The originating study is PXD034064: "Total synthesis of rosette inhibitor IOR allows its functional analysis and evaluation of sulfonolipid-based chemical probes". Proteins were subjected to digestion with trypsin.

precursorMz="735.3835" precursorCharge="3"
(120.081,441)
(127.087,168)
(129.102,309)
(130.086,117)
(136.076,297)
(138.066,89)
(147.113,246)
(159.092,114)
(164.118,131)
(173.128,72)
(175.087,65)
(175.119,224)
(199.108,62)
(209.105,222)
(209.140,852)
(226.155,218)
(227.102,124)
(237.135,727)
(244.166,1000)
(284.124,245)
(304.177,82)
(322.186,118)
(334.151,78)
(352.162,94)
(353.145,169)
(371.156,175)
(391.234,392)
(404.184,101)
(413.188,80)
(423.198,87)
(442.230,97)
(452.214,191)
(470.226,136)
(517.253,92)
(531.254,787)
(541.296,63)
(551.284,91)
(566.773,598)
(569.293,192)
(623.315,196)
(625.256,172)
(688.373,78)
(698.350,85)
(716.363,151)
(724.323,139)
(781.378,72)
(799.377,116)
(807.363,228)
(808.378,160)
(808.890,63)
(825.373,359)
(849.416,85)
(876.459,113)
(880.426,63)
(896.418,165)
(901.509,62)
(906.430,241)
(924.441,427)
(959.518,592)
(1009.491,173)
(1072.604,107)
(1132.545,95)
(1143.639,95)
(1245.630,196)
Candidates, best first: {"HVDASDVTVHAIPEGSVVFPK": "secure"}
Molecular formula: C99H154N26O31 | Calculated monoisotopic mass: 2203.1273 Da | Cleavages seen: 13 of 20 | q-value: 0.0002 | Precursor neutral mass: 2203.129 Da | Residues whose order the peaks leave open: H1-V2, S5-D6, P13-V18
Peak labels:
- 244.166: y2
- 209.140: a2
- 531.254: b10^2
- 237.135: b2
- 566.773: b11^2
- 959.518: y9
- 120.081: imm(F)
- 924.441: b9
- 391.234: y3
- 825.373: b8
- 129.102: y1-H2O
- 147.113: y1
- 284.124: int PEG
- 906.430: b9-H2O
- 807.363: b8-H2O
- 209.105: int HA
- 226.155: y2-H2O
- 1245.630: b12
- 623.315: b12^2
- 569.293: int PEGSVV
- 371.156: int PEGS
- 625.256: b6
- 724.323: b7
- 470.226: int PEGSV
- 227.102: int PE
- 322.186: int HAI
- 130.086: y1-NH3
- 799.377: b16-H2O^2
- 1072.604: y10
- 404.184: b8-H2O^2
- 1143.639: y11
- 1132.545: b11
- 352.162: b3
- 423.198: b4
- 413.188: b8^2
- 334.151: b3-H2O
- 199.108: int PE-CO